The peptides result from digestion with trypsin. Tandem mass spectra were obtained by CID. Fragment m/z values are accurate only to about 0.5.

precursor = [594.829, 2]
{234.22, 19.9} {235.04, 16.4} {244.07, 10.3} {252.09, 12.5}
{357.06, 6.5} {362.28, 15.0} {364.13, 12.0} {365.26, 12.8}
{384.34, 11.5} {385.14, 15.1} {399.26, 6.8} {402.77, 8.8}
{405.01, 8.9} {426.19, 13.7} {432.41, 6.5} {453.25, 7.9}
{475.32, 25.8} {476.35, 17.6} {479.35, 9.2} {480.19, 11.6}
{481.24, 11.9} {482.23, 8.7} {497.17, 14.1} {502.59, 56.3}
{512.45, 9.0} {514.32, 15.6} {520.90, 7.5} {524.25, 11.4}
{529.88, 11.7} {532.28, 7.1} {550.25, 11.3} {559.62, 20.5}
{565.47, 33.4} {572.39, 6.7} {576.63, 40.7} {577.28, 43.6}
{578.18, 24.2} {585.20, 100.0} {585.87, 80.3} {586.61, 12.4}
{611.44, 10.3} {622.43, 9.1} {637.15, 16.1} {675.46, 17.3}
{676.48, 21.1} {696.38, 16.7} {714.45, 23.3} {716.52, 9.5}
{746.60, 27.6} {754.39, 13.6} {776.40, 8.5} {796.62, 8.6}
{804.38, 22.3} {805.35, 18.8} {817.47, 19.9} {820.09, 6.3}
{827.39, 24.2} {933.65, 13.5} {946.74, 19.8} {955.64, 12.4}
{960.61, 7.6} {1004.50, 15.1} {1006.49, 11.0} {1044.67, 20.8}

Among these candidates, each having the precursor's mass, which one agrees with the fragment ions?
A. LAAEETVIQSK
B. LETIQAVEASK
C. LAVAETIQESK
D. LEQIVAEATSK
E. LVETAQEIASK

A
Count of matched b and y ions: 14 for A, 4 for B, 6 for C, 3 for D and 5 for E.

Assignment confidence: high, 99%
Matched peaks: 234.22: y2; 362.28: y3; 475.32: y4; 675.46: y6; 804.38: y7; 402.77: y7^2; 933.65: y8; 1004.50: y9; 502.59: y9^2; 385.14: b4; 514.32: b5; 714.45: b7; 955.64: b9; 696.38: b7-H2O; 585.87: precursor-H2O^2